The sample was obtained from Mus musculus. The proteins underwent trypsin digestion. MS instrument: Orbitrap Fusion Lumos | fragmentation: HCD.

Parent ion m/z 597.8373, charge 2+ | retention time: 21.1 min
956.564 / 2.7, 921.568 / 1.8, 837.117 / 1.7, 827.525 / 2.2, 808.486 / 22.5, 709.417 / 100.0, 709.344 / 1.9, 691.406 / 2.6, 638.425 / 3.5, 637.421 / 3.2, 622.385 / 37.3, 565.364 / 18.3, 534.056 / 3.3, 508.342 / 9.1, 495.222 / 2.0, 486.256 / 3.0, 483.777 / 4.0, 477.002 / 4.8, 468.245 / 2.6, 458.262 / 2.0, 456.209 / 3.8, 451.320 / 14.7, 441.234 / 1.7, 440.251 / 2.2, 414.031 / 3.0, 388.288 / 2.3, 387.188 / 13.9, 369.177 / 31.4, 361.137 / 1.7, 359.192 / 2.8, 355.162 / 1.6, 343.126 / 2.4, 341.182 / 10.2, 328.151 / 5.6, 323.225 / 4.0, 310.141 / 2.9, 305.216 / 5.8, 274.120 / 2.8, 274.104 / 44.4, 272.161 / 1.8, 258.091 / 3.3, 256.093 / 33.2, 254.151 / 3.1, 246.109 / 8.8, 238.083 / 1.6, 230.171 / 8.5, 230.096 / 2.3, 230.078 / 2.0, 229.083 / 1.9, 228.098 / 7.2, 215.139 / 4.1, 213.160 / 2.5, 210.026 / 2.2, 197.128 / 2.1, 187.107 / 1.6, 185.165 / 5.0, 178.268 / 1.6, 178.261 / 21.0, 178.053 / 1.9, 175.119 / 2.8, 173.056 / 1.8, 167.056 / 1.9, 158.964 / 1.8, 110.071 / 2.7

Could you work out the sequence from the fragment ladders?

Neutral mass 1193.660 Da (precursor m/z 597.8373, 2+).

y series, read from the C-terminus, beginning at water plus a proton (19.018):
y1 451.320: +432.302 = K(+304.21)
y2 508.342: +57.022 = G
y3 565.364: +57.022 = G
y4 622.385: +57.021 = G
y5 709.417: +87.032 = S
y6 808.486: +99.069 = V
y7 921.568: +113.082 = L/I
How far from the last y ion to MH+? 273.10 = possibly C(+57.02) + L/I, or S + W (order not shown)

b ions, from the N-terminus, starting at a proton (1.007):
b2 173.056: +172.049 = possibly D + G (order not shown)
b3 274.104: +101.048 = T
b4 387.188: +113.084 = L/I
b5 486.256: +99.068 = V

Sequence with mass gaps: [gap 172.049]TLVSGGGK(+304.21). L is written for L/I.

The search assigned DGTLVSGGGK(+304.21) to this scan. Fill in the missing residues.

- DG: calculated 172.048, observed 172.049
Peptide mass: 1193.658 Da (calculated).

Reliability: high
What each peak is:
y1 451.320
y2 508.342
y3 565.364
y4 622.385
y5 709.417
y6 808.486
y7 921.568
b2 173.056
b3 274.104
b4 387.188
b5 486.256
y5-H2O 691.406
b3-H2O 256.093
b4-H2O 369.177
b5-H2O 468.245
a3 246.109
a4 359.192
a5 458.262
internal-LV-CO 185.165
internal-VS 187.107
internal-TL-H2O 197.128
internal-LV 213.160
internal-TL 215.139
internal-GTL-H2O 254.151
internal-GTL 272.161
cleaved tag 305.216